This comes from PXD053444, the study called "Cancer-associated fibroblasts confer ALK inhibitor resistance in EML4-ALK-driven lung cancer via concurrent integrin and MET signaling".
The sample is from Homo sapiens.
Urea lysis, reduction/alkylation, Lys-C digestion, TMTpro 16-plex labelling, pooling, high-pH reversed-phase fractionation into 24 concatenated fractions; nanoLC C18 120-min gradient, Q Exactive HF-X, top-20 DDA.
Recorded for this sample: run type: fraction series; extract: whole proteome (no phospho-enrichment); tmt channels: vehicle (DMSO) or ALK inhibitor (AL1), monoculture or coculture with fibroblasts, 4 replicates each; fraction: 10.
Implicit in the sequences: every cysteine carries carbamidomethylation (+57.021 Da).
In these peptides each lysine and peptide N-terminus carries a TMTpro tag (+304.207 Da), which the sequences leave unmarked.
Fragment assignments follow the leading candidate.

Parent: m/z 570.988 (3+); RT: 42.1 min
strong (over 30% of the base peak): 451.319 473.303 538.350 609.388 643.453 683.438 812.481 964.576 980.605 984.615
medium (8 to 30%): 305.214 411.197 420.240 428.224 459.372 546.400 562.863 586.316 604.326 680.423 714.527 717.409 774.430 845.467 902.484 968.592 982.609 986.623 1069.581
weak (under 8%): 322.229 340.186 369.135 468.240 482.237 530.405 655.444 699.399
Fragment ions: 451.319 -> y1 +K | 538.350 -> y2 +S | 609.388 -> y3 +A | 680.423 -> y4 +A | 420.240 -> b1 +D | 604.326 -> b3 +PS | 717.409 -> b4 +L | 774.430 -> b5 +G | 845.467 -> b6 +A | 902.484 -> b7 +G | 586.316 -> b3-H2O | 699.399 -> b4-H2O | 305.214 -> tag ion
Top candidate: DPSLGAGEAASK, probability 0.99
Elemental formula: C61[13C]14H125N15[15N]4O25
Monoisotopic mass: 1709.9445 Da
Bond coverage: 10 of 11
Protein match: A-kinase anchor protein 12 (AKAP12, Q02952)
Location: 217-228
Organism: Homo sapiens
Stretches of unproven order: P2-S3